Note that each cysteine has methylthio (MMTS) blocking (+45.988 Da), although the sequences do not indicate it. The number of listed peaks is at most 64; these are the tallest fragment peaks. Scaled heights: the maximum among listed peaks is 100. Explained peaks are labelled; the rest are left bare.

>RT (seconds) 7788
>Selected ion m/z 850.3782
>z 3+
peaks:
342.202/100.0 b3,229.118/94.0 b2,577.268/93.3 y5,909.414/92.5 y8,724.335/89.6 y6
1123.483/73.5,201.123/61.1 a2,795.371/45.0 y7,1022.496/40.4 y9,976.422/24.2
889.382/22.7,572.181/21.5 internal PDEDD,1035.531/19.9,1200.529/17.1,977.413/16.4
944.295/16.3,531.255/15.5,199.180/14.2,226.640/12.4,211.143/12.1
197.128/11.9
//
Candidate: DLIIEPDEDDNEELNAFSNNSR
Probability: 0.90
Chemical formula: C105H161N29O45
Theoretical neutral mass: 2548.1201 Da
Intensity explained: 71%
Bonds covered: 7 of 21
From protein: Arrestin-related trafficking adapter 10 (ART10, P18634)
Protein's organism: Saccharomyces cerevisiae
Precursor neutral mass: 2548.113 Da
Residues the ladder does not order: D1-L2, I4-E13, S18-R22

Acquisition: The sample originates from Saccharomyces cerevisiae. Recorded for this sample: material: whole cell lysate, affinity pulldown eluate; medium: YPD; time: mid-exponential phase. Protease used: trypsin. The instrument in this experiment was Q Exactive.